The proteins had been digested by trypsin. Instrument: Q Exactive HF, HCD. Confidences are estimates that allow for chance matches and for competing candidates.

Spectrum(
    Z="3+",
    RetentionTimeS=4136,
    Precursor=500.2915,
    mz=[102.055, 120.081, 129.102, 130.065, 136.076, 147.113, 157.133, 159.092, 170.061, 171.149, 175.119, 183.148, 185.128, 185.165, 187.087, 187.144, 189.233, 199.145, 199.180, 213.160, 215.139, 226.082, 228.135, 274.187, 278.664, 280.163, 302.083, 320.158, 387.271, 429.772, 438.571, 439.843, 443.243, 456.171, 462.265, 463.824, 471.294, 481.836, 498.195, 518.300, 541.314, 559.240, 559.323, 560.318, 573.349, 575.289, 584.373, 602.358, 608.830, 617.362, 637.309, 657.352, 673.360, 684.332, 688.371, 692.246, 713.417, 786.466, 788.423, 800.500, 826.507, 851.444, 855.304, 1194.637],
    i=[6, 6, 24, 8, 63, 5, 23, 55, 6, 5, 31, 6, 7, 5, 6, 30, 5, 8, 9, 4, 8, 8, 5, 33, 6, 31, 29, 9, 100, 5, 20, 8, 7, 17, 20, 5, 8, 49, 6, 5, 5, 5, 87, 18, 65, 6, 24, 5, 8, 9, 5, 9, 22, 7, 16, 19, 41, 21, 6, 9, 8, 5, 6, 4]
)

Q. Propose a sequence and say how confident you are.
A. KGLTAIEINPSISR, firm, 99%

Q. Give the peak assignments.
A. 175.119 is y1, 462.265 is y4, 559.323 is y5, 280.163 is y5²⁺, 673.360 is y6, 471.294 is b5, 584.373 is b6, 713.417 is b7, 826.507 is b8, 541.314 is y5-H2O, 102.055 is imm(E)

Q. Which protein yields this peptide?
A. Nucleoside 2-deoxyribosyltransferase (BSQ49_05270, A0A3Q8CAN2, Liquorilactobacillus hordei), residues 20 to 33.

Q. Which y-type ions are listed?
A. y1, y4, y5 and y6.

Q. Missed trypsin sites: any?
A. After K1; 1 in total.

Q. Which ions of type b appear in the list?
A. b5, b6, b7 and b8.